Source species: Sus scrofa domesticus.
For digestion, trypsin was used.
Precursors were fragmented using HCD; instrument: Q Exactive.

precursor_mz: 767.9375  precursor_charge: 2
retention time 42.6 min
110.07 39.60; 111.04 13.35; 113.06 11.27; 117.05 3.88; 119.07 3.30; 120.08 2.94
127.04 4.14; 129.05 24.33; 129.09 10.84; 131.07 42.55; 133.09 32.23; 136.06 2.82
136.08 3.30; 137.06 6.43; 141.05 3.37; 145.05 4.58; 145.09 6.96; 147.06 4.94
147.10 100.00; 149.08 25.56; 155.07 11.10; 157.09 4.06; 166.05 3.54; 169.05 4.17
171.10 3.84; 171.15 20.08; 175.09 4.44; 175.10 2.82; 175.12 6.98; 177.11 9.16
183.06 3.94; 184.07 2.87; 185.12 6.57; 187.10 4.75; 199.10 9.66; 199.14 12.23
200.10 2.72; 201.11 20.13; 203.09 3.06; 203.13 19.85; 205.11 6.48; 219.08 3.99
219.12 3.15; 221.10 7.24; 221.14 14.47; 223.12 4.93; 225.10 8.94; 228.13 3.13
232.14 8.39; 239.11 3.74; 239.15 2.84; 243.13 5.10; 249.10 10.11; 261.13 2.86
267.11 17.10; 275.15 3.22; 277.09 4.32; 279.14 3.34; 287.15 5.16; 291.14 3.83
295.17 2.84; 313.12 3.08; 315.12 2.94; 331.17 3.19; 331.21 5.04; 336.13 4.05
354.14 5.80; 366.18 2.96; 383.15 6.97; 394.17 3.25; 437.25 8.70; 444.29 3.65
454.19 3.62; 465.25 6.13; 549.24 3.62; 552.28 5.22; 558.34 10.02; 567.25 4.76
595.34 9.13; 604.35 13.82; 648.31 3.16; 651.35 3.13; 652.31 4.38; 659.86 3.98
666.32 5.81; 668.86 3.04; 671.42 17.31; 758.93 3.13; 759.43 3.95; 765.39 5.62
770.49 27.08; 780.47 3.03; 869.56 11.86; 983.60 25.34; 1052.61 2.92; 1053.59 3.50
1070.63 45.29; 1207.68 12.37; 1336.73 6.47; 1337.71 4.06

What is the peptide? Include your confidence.
VVEHSNVVINLVGR
Confidence in the match: confident, 99%

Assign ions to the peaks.
110.07 (imm. H) | 171.15 (a2) | 175.12 (y1) | 199.14 (b2) | 232.14 (y2) | 331.21 (y3) | 336.13 (int(EHS-H2O)) | 354.14 (int(EHS)) | 366.18 (int(VEH)) | 437.25 (a4) | 444.29 (y4) | 465.25 (b4) | 552.28 (b5) | 558.34 (y5) | 595.34 (y11-H2O++) | 604.35 (y11++) | 648.31 (b6-H2O) | 659.86 (y12-H2O++) | 666.32 (b6) | 668.86 (y12++) | 671.42 (y6) | 758.93 (precursor-H2O++) | 759.43 (precursor-NH3++) | 765.39 (b7) | 770.49 (y7) | 869.56 (y8) | 983.60 (y9) | 1053.59 (y10-NH3) | 1070.63 (y10) | 1207.68 (y11) | 1336.73 (y12)

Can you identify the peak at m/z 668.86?
That's y12++ at m/z 668.86, in other words the last 12 residues (EHSNVVINLVGR), charge 2+.